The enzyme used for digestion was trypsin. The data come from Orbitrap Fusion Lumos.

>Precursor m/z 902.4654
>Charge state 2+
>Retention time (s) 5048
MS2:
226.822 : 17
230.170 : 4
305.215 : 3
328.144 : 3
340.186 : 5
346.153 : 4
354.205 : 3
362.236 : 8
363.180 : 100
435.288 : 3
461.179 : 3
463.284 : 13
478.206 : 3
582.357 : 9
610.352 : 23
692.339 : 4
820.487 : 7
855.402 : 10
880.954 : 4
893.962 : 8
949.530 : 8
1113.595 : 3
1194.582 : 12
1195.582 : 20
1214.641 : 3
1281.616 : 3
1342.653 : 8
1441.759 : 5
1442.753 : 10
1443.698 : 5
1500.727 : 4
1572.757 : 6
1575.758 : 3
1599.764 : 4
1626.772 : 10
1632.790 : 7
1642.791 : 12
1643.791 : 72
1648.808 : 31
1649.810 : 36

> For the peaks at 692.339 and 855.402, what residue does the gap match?
Here the gap is 163.063, a match for tyrosine (Y) with its residue mass of 163.063.

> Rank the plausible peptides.
(tmtpro)-GTFPLEYTLDGMR
Match confidence: secure, 99%

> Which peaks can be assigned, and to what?
305.215 whole tag, 340.186 internal PLE, 346.153 y3-17, 362.236 b1, 363.180 y3, 435.288 a2, 461.179 y4-17, 463.284 b2, 478.206 y4, 582.357 a3, 610.352 b3, 692.339 y6, 820.487 b5, 855.402 y7, 893.962 p-17^2, 949.530 b6, 1194.582 y10, 1441.759 b10

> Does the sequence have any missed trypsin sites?
There are none.

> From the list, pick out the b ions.
b1, b2, b3, b5, b6 and b10.